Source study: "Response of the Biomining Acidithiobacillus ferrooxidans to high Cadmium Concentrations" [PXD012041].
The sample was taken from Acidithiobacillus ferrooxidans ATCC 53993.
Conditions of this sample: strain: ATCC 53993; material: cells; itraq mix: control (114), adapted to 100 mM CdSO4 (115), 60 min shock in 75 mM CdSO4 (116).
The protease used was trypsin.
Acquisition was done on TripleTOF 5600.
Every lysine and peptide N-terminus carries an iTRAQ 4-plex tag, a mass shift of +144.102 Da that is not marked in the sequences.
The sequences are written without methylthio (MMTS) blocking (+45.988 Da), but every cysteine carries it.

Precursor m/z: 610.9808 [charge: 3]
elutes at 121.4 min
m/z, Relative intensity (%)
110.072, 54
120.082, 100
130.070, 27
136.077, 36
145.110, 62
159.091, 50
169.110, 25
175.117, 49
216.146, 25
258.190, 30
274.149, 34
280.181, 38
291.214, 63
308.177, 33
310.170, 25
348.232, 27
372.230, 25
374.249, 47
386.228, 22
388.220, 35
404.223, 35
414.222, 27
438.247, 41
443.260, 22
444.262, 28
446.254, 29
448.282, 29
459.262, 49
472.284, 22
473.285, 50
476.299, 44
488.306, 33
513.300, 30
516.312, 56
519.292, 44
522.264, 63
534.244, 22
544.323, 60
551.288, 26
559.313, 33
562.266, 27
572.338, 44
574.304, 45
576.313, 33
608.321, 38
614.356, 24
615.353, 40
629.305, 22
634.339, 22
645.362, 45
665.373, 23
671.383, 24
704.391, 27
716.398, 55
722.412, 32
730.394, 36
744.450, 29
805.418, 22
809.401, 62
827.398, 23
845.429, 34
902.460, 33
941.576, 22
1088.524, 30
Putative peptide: GITGAAQADWAEVLER
ID confidence: 0.99
PTMs: only the fixed ones
Theoretical neutral mass: 1829.9394 Da
Explained intensity: 23%
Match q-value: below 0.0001
Protein: Tryptophan synthase alpha chain (trpA, B5EK17)
Position in protein: 181-196
Order taken from the database: G1-G4, A8-D9, V13-E15
Explained peaks:
145.110 intact tag
159.091 imm W
175.117 y1
473.285 b4
516.312 y4
544.323 b5
615.353 b6
645.362 y5
716.398 y6
902.460 y7
1088.524 y9